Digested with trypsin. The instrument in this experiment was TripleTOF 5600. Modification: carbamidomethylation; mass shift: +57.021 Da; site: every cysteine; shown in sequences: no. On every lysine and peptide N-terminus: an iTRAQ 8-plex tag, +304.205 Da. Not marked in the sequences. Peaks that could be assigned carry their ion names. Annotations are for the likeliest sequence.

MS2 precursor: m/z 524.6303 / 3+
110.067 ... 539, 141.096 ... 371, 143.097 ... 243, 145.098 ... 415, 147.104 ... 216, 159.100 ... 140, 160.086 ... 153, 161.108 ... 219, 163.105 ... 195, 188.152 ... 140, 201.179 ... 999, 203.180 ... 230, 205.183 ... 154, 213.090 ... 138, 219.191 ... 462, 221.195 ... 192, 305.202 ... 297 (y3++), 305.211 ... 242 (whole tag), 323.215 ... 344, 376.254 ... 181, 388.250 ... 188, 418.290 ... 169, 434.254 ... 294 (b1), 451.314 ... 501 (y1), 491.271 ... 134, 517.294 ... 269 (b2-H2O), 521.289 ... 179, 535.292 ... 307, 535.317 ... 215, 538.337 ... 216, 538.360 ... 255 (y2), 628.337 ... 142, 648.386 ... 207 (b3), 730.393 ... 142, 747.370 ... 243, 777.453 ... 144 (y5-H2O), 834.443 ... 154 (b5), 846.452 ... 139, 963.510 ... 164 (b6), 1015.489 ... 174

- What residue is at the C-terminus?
  K = lysine.

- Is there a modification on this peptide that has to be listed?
  Nope.

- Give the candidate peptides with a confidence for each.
  ETIEGEASK
Confidence: 0.99

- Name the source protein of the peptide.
  Elongation factor-like 1 (Ahy_B01g052461, A0A445API4), residues 620 to 628; the same sequence is also encoded elsewhere (other genes: 1).

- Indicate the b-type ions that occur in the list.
  b1, b3, b5 and b6.

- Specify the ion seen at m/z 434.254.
  The signal at m/z 434.254 corresponds to b1, namely the first residue (E), charge 1+.

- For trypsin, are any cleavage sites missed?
  The peptide contains none.